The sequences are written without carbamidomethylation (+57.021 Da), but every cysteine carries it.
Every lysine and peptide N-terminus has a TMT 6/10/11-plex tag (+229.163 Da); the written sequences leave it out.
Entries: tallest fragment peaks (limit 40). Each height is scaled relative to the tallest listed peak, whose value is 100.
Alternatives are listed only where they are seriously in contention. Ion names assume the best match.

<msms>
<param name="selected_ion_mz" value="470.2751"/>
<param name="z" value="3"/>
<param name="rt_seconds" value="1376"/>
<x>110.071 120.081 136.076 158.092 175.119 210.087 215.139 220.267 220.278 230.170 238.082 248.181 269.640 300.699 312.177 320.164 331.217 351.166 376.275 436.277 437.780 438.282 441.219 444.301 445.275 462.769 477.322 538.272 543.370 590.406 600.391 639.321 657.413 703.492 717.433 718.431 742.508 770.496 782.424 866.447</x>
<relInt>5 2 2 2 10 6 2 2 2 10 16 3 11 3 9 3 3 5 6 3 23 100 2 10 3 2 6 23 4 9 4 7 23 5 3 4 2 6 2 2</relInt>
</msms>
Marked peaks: y1 +R (175.119), y2 +H (312.177), y3 +E (441.219), y4 +P (538.272), y4²⁺ (269.640), y5 +T (639.321), y5²⁺ (320.164), y8 +GGI (866.447), b1 +T (331.217), b2 +I (444.301), b3 +V (543.370), b4 +G (600.391), b5 +G (657.413), b6 +I (770.496), y1-NH3 (158.092), imm H (110.071), cleaved tag (230.170)
Candidates, best first:
#1 TIVGGITPEHR [0.99]
Monoisotopic mass: 1407.8037 Da
Precursor mass error: -0.2 ppm
Matched intensity: 39%
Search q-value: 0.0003
From protein: L-glutamate gamma-semialdehyde dehydrogenase (pruA, A0A6P1ZER8)
Position in protein: 873-883

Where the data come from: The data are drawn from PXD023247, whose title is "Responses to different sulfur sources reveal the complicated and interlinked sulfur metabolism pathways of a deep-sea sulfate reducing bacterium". Origin (species): Oceanidesulfovibrio marinus. Conditions of this sample: run type: fraction series; strain: CS1; material: cells. The digest was prepared with trypsin. Instrument = Q Exactive Plus; fragmentation = HCD.